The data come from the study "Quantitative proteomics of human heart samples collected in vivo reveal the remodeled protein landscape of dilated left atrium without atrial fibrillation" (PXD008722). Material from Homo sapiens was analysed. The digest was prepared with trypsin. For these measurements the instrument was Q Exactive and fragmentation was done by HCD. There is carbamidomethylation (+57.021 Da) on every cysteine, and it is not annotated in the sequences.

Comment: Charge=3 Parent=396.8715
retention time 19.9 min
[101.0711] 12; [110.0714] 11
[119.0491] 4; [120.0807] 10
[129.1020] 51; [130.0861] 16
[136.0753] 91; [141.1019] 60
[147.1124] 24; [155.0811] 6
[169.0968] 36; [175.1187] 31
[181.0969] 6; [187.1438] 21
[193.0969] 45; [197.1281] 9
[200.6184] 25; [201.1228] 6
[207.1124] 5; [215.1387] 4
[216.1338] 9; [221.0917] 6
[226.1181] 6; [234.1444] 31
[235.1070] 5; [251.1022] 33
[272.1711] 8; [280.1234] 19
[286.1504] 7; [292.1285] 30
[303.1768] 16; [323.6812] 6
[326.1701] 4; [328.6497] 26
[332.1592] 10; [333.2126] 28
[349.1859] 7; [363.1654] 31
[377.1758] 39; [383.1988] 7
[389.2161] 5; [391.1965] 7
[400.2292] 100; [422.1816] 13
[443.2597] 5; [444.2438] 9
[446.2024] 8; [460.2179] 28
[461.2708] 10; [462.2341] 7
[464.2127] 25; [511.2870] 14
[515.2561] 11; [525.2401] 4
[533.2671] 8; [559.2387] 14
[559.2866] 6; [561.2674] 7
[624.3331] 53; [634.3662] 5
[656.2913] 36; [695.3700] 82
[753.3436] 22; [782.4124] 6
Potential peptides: {"DYKGPLDPQR": "99%"}
Bond coverage: 7 of 9
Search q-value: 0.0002
From protein: Myomesin-3 (MYOM3, Q5VTT5)
Protein's organism: Homo sapiens
Precursor neutral mass: 1187.593 Da
Assigned peaks:
[101.0711] 12 <imm(Q)>; [110.0714] 11 <unknown>
[119.0491] 4 <unknown>; [120.0807] 10 <unknown>
[129.1020] 51 <unknown>; [130.0861] 16 <unknown>
[136.0753] 91 <imm(Y)>; [141.1019] 60 <unknown>
[147.1124] 24 <unknown>; [155.0811] 6 <unknown>
[169.0968] 36 <unknown>; [175.1187] 31 <y1>
[181.0969] 6 <unknown>; [187.1438] 21 <unknown>
[193.0969] 45 <unknown>; [197.1281] 9 <unknown>
[200.6184] 25 <y3 2+>; [201.1228] 6 <unknown>
[207.1124] 5 <unknown>; [215.1387] 4 <unknown>
[216.1338] 9 <unknown>; [221.0917] 6 <unknown>
[226.1181] 6 <unknown>; [234.1444] 31 <unknown>
[235.1070] 5 <unknown>; [251.1022] 33 <a2>
[272.1711] 8 <unknown>; [280.1234] 19 <unknown>
[286.1504] 7 <y2-NH3>; [292.1285] 30 <unknown>
[303.1768] 16 <y2>; [323.6812] 6 <unknown>
[326.1701] 4 <int(PLD)>; [328.6497] 26 <unknown>
[332.1592] 10 <unknown>; [333.2126] 28 <unknown>
[349.1859] 7 <int(YKG)>; [363.1654] 31 <unknown>
[377.1758] 39 <unknown>; [383.1988] 7 <y3-NH3>
[389.2161] 5 <unknown>; [391.1965] 7 <precursor-NH3 3+>
[400.2292] 100 <y3>; [422.1816] 13 <unknown>
[443.2597] 5 <unknown>; [444.2438] 9 <unknown>
[446.2024] 8 <b4-H2O>; [460.2179] 28 <unknown>
[461.2708] 10 <unknown>; [462.2341] 7 <unknown>
[464.2127] 25 <b4>; [511.2870] 14 <unknown>
[515.2561] 11 <y4>; [525.2401] 4 <unknown>
[533.2671] 8 <a5>; [559.2387] 14 <unknown>
[559.2866] 6 <unknown>; [561.2674] 7 <b5>
[624.3331] 53 <unknown>; [634.3662] 5 <unknown>
[656.2913] 36 <unknown>; [695.3700] 82 <unknown>
[753.3436] 22 <unknown>; [782.4124] 6 <y7>